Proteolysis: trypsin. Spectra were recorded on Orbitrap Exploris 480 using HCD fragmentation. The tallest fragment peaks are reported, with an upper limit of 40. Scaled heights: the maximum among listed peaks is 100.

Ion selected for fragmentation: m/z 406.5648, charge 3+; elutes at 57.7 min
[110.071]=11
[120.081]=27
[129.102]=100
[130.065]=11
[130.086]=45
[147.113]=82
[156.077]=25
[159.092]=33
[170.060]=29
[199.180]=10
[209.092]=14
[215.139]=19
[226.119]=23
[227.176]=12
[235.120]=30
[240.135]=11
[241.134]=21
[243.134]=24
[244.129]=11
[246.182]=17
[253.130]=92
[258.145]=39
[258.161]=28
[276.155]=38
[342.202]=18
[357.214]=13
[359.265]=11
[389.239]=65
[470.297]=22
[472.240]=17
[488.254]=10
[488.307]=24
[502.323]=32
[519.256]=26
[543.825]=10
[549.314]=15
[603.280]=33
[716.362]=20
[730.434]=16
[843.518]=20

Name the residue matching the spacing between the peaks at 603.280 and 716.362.
Spacing 113.082 -> leucine or isoleucine (L/I), residue mass 113.084.

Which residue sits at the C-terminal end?
Lysine, symbol K.

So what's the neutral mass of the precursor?
Multiplying (m/z − 1.00728) by 3 gives a neutral mass of 1216.673 Da.

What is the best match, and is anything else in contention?
1) MDKLDIILEK: 0.99

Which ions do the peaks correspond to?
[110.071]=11 unknown
[120.081]=27 unknown
[129.102]=100 y1-H2O
[130.065]=11 unknown
[130.086]=45 y1-NH3
[147.113]=82 y1
[156.077]=25 unknown
[159.092]=33 unknown
[170.060]=29 unknown
[199.180]=10 unknown
[209.092]=14 unknown
[215.139]=19 unknown
[226.119]=23 unknown
[227.176]=12 unknown
[235.120]=30 unknown
[240.135]=11 unknown
[241.134]=21 unknown
[243.134]=24 unknown
[244.129]=11 unknown
[246.182]=17 unknown
[253.130]=92 unknown
[258.145]=39 y2-H2O
[258.161]=28 unknown
[276.155]=38 y2
[342.202]=18 int. LDI
[357.214]=13 int. DKL
[359.265]=11 unknown
[389.239]=65 y3
[470.297]=22 int. KLDI
[472.240]=17 int. DKLD
[488.254]=10 b4
[488.307]=24 unknown
[502.323]=32 y4
[519.256]=26 unknown
[543.825]=10 y9++
[549.314]=15 unknown
[603.280]=33 b5
[716.362]=20 b6
[730.434]=16 y6
[843.518]=20 y7

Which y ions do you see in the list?
y1, y2, y3, y4, y6, y7 and y9.

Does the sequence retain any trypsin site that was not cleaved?
1 (after K3).

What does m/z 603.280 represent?
The peak at m/z 603.280 is b5: the first 5 residues (MDKLD), charge 1+.